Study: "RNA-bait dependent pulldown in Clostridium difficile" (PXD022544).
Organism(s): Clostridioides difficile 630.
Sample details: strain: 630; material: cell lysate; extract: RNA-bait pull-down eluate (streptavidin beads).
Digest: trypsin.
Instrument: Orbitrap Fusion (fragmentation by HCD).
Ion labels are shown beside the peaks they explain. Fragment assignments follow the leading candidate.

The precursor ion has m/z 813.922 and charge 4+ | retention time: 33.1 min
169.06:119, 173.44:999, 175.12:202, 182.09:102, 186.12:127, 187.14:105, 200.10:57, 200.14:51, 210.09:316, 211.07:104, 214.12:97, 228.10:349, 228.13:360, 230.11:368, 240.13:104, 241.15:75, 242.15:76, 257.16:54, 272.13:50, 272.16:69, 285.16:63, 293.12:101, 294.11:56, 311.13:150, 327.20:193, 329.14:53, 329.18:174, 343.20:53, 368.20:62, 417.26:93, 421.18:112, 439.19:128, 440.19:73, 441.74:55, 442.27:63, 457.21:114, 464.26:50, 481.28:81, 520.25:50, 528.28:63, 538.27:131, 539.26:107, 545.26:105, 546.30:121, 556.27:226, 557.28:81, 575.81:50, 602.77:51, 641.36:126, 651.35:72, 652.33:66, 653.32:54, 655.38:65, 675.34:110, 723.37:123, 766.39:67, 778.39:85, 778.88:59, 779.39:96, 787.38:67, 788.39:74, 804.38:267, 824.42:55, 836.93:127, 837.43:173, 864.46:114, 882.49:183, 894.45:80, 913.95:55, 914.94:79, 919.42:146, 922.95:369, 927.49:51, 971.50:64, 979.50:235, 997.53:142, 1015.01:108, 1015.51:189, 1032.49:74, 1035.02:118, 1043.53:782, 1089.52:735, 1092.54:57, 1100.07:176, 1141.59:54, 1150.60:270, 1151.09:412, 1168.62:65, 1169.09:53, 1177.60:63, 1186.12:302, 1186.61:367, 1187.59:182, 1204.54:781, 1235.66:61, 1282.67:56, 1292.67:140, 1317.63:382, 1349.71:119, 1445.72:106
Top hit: none found
Neutral mass: 3251.659 Da